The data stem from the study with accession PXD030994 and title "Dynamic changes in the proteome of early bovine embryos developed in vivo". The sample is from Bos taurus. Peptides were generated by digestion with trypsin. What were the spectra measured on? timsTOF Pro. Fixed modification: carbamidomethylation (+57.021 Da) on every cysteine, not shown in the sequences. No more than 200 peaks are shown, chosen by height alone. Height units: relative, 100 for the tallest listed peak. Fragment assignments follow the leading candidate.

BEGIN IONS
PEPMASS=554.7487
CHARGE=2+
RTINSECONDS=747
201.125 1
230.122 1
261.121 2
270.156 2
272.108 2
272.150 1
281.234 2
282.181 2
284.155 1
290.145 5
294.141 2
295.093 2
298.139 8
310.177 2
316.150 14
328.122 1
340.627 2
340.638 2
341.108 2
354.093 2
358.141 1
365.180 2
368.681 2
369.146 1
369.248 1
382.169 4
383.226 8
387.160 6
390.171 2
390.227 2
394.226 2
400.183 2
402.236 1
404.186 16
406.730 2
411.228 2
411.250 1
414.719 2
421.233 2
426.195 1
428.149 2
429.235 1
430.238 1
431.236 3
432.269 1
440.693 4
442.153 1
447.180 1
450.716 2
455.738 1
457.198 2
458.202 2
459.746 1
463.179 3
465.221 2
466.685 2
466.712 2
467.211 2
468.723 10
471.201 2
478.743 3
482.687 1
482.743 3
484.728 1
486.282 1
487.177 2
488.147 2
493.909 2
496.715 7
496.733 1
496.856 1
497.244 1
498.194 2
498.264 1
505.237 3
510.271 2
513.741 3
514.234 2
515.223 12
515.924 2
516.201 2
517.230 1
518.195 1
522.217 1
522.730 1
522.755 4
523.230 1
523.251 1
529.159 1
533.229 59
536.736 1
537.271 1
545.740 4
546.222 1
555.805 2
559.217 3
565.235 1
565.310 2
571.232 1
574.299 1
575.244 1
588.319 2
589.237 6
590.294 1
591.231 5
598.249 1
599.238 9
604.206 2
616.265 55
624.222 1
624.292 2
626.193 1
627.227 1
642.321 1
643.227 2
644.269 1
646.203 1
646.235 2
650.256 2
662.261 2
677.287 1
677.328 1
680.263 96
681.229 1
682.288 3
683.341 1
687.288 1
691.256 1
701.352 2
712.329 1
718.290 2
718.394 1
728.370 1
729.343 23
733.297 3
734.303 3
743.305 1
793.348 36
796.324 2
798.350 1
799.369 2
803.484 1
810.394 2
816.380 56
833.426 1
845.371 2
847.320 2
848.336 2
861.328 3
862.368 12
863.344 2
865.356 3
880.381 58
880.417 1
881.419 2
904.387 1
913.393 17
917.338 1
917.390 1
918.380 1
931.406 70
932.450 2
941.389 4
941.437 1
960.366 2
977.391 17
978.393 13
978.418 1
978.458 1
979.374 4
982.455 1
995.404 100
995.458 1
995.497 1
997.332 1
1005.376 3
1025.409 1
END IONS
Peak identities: 290.145 is y2, 404.186 is y3, 533.229 is y4, 680.263 is y5, 340.638 is y5²⁺, 793.348 is y6, 880.381 is y7, 440.693 is y7²⁺, 995.404 is y8, 316.150 is b3, 429.235 is b4, 387.160 is y3-NH3, 515.223 is y4-H2O, 516.201 is y4-NH3, 616.265 is y5-CH4SO, 662.261 is y5-H2O, 816.380 is y7-CH4SO, 862.368 is y7-H2O, 863.344 is y7-NH3, 931.406 is y8-CH4SO, 977.391 is y8-H2O, 298.139 is b3-H2O, 411.228 is b4-H2O, 201.125 is a2, 545.740 is prec-H2O²⁺, 390.171 is internal LM[Oxidation]E, 978.393 is y8-H2O M+1
Putative IDs:
#1 IDSLM[Oxidation]ENDR (almost certain, 99%)
Modifications: oxidation on M5 | Molecular formula: C43H73N13O19S | Theoretical neutral mass: 1107.4866 Da | Error: -3.4 ppm | Cleavages seen: 7 of 8 | Protein's organism: Bos taurus